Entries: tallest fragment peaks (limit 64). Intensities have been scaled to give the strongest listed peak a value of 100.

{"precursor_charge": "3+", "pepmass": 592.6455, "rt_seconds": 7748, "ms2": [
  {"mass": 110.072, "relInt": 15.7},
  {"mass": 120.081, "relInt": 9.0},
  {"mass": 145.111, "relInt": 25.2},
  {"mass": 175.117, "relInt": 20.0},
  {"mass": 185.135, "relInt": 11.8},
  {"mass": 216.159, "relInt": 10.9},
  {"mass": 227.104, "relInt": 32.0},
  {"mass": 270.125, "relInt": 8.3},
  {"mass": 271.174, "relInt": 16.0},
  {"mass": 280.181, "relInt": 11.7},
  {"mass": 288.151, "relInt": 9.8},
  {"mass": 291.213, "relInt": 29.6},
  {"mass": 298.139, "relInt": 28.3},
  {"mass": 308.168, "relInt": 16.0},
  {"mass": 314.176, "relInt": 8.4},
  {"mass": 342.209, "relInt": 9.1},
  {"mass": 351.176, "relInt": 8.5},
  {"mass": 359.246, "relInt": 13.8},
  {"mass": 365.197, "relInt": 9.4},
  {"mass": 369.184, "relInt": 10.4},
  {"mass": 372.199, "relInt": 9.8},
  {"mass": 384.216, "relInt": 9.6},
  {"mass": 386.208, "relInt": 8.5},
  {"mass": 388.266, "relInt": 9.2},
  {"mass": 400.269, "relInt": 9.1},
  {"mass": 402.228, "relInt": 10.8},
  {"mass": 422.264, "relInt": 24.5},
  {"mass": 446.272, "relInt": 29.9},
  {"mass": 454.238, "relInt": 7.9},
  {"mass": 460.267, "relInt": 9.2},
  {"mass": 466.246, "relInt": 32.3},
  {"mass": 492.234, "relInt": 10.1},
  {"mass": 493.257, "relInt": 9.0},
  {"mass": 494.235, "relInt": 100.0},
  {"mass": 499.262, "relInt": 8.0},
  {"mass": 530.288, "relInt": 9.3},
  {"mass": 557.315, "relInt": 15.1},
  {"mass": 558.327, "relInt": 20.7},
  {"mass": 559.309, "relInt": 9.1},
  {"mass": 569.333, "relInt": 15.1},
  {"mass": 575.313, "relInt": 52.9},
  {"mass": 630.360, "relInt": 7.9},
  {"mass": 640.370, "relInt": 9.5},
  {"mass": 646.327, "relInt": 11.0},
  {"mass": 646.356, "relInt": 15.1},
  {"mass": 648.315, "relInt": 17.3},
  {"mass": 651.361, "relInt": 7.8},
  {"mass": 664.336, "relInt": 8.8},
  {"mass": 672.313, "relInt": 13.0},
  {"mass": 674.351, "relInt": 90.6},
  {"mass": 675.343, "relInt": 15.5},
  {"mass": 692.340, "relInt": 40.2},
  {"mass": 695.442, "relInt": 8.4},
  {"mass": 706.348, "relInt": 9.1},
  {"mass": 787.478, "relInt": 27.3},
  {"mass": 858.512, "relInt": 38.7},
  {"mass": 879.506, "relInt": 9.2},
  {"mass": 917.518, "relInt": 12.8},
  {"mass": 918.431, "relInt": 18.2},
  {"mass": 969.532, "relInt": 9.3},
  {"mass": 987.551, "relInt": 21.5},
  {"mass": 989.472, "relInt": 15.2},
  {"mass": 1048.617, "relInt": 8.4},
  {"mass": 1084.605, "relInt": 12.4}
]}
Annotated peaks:
ion	m/z
y1+	175.117
y3+	359.246
y4+	446.272
y5+	575.313
y7+	787.478
y8+	858.512
y9+	987.551
y10+	1084.605
b1+	308.168
b2+	365.197
b3+	494.235
b5+	692.340
b7+	918.431
b8+	989.472
y2-NH3+	271.174
y3-NH3+	342.209
y9-H2O+	969.532
a1+	280.181
a3+	466.246
internal EP	227.104
internal PEA	298.139
cleaved tag	145.111
Assignment: (+144.10)-YGEPTPEALVESALR
Match probability: 0.99
Other possibilities: nothing close
Elemental formula: C76[13C]3H126N19[15N]O26
Calculated mass: 1774.9223 Da
Observed mass: 1774.915 Da

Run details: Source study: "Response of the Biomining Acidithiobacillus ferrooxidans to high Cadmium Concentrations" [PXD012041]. Origin (species): Acidithiobacillus ferrooxidans ATCC 53993. Experimental condition: strain: ATCC 53993; material: cells; itraq mix: control (114), adapted to 100 mM CdSO4 (115), 60 min shock in 75 mM CdSO4 (116). Digestion of the proteins employed trypsin. The measurements were made on TripleTOF 5600.